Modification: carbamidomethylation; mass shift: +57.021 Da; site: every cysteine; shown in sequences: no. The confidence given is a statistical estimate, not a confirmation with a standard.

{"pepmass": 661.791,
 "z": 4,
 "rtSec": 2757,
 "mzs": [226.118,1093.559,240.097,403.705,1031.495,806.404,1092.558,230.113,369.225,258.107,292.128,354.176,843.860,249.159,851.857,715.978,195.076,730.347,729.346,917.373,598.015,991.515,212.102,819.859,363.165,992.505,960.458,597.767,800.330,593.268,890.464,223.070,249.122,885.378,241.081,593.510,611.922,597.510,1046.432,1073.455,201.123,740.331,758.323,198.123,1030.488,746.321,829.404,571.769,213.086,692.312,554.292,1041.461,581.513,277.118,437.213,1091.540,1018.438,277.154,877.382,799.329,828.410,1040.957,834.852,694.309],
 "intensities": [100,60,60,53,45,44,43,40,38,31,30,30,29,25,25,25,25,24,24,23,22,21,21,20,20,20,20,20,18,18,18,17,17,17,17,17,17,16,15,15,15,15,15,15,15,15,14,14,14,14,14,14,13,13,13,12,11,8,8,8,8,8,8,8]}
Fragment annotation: 740.331 [y6], 877.382 [y7 +H], 843.860 [y15(2+)], 917.373 [y16(2+) +M(ox)], 611.922 [y16(3+)], 597.510 [y21(4+)], 258.107 [b2 +EQ], 1018.438 [b18(2+)], 834.852 [y15-18(2+)], 885.378 [y16-64(2+)], 240.097 [b2-18], 241.081 [b2-17], 593.268 [b5-18], 694.309 [b6-18], 230.113 [a2]
ID: EQPQQTVM(ox)PDHSQSASHMETTMK
Match confidence: 90%
Close rivals: nothing close
Calculated mass: 2643.1363 Da
Matched intensity: 22%
Backbone bonds with an ion: 6 of 22
From protein: THO complex subunit 5 homolog (Thoc5, Q8BKT7)

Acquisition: Taxonomy: Mus musculus. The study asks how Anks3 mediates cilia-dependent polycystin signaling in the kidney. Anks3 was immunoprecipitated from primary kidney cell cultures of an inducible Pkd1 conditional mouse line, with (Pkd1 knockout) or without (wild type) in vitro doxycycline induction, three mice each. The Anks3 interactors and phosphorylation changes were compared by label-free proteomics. Recorded for this sample: strain: Pkd1 flox/flox; Pax8rtTA; TetOCre; material: primary kidney cell culture; extract: anti-Anks3 immunoprecipitate, 75 kDa gel band. Protease: trypsin. MS/MS acquired on Q Exactive Plus.